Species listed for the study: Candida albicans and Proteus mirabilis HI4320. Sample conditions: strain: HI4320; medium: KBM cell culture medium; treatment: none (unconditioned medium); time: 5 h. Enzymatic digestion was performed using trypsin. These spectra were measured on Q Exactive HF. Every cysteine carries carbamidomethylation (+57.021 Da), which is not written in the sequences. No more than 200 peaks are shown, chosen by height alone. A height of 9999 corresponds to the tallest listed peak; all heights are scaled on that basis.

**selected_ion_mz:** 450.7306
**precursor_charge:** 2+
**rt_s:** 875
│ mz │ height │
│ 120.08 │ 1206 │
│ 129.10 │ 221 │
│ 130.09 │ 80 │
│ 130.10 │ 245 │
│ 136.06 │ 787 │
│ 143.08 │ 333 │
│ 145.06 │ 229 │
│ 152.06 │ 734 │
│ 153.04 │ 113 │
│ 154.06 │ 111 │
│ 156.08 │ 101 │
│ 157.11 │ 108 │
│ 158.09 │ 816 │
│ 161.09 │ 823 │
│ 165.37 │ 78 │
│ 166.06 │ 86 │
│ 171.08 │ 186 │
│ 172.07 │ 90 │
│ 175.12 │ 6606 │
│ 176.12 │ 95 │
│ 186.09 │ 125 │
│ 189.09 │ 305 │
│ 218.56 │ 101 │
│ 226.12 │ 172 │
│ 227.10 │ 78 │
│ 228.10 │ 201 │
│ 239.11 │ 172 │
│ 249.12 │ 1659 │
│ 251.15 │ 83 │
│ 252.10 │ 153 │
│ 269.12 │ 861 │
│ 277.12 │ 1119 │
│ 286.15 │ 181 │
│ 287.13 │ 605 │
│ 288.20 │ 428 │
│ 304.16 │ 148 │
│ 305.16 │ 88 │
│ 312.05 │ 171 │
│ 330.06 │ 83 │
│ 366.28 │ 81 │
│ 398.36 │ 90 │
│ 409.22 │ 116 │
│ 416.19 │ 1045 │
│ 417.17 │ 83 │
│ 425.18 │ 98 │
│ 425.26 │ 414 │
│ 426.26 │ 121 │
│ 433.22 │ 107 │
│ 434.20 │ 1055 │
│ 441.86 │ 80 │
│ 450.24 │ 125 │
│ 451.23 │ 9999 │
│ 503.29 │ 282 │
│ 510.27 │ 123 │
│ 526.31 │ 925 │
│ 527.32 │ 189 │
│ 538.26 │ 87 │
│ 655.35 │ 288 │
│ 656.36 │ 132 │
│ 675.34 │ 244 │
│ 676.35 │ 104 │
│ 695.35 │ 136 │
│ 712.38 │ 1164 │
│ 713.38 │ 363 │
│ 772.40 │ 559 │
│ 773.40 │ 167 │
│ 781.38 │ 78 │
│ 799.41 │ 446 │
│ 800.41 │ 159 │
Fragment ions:
ion	m/z
y1	175.12
y2	288.20
y3	425.26
y4	526.31
y5	655.35
y6	712.38
y7	799.41
b2	189.09
y1-H2O	157.11
y1-NH3	158.09
y6-NH3	695.35
b2-H2O	171.08
b3-H2O	228.10
a2	161.09
int(SG)	145.06
int(TH)	239.11
int(GETH)	425.18
y1 M+1	176.12
y4 M+1	527.32
y5 M+1	656.36
y6 M+1	713.38
y7 M+1	800.41
Matches:
1. TSGETHLR: 99%
PTMs: none
Chemical formula: C36H61N13O14
Theoretical neutral mass: 899.4461 Da
Precursor error: +0.6 ppm
Cleavages seen: 7 of 7
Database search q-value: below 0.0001
Precursor neutral mass: 899.447 Da
Order not fixed by the main ion series: none